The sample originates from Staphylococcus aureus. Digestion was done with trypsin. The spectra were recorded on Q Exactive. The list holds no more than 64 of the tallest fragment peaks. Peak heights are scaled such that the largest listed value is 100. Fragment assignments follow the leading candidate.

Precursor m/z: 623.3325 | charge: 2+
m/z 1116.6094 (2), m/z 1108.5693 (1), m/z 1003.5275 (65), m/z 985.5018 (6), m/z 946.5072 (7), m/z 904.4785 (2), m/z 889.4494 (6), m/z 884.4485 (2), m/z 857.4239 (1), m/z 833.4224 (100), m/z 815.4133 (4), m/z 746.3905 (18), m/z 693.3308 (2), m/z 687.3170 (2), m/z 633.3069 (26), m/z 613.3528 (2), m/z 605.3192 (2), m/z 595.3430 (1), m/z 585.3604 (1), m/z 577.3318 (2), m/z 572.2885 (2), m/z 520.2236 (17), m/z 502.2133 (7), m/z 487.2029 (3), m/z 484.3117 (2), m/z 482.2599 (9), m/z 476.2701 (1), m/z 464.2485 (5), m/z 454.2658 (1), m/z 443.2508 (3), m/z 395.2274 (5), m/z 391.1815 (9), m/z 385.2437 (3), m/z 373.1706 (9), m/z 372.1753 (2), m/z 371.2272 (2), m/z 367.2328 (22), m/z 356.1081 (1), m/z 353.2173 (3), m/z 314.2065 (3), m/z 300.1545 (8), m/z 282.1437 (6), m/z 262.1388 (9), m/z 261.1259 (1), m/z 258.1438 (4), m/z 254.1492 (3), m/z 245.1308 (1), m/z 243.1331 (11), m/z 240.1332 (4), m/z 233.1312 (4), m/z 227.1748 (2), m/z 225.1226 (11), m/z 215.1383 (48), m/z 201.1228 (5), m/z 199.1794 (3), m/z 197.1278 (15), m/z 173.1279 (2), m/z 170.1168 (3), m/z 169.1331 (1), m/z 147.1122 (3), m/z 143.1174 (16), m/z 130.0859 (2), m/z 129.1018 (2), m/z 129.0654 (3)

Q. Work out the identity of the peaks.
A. y1+ = 147.11, y2+ = 262.14, y3+ = 391.18, y4+ = 520.22, y5+ = 633.31, y6+ = 746.39, y7+ = 833.42, y8+ = 946.51, y9+ = 1003.53, y10+ = 1116.61, b2+ = 243.13, b3+ = 300.15, b6+ = 613.35, y1-H2O+ = 129.10, y1-NH3+ = 130.09, y3-H2O+ = 373.17, y4-H2O+ = 502.21, y7-H2O+ = 815.41, b2-H2O+ = 225.12, b3-H2O+ = 282.14, b4-H2O+ = 395.23, b5-H2O+ = 482.26, b6-H2O+ = 595.34, a2+ = 215.14, a6+ = 585.36, internal-IS-CO = 173.13, internal-LL-CO = 199.18, internal-IS = 201.12, internal-LL = 227.17, internal-GIS-H2O = 240.13, internal-GIS = 258.14, internal-ISL = 314.21, internal-IGIS = 371.23, internal-LEE = 372.18, internal-SLLE = 443.25, internal-LEED = 487.20

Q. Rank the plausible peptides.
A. EIGISLLEEDK
How sure: confident